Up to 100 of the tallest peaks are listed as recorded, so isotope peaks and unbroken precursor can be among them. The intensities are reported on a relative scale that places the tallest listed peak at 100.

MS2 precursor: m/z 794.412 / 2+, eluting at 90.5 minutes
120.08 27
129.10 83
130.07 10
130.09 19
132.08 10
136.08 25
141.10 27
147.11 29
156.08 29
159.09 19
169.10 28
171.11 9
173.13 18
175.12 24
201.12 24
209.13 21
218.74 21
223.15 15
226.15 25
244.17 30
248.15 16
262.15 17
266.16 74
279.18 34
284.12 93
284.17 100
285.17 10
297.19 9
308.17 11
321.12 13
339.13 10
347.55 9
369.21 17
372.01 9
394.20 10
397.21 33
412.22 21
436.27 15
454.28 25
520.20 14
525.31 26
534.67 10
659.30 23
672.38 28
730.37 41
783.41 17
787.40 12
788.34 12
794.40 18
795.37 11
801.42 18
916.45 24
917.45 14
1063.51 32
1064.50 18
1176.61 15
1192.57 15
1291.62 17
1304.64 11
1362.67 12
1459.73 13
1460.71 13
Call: KPADLFDEFAGIHK
Reliability: very strong, 99%
Chemical formula: C74H110N18O21; Bond coverage: 12 of 13; Source protein: 2-oxoglutarate dehydrogenase E1 component (sucA, B4ESQ9); Location: 275-288; Organism: Proteus mirabilis; Observed mass: 1586.809 Da; Order taken from the database: G11-I12
Fragment matches: 120.08 imm(F), 129.10 y1-H2O, 130.09 y1-NH3, 141.10 internal PA-CO, 147.11 y1, 169.10 internal PA, 171.11 internal GI, 209.13 b2-NH3, 226.15 b2, 266.16 y2-H2O, 279.18 b3-H2O, 284.12 internal PAD, 284.17 y2, 297.19 b3, 308.17 internal GIH, 394.20 b7^2+, 397.21 internal PADL, 412.22 b4, 436.27 y4-H2O, 454.28 y4, 525.31 b5, 659.30 internal PADLFD, 672.38 b6, 730.37 y13^2+, 783.41 y7-H2O, 787.40 b7, 801.42 y7, 916.45 b8, 917.45 b8 13C, 1063.51 b9, 1064.50 b9 13C, 1176.61 y10, 1291.62 y11, 1304.64 b12, 1362.67 y12, 1459.73 y13

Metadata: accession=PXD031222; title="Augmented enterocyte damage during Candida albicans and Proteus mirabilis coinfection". The study covers Candida albicans and Proteus mirabilis HI4320. Recorded for this sample: strain: HI4320; medium: KBM cell culture medium; treatment: none (unconditioned medium); time: 5 h. Enzyme used for proteolysis: trypsin. Note that the instrument was Q Exactive HF.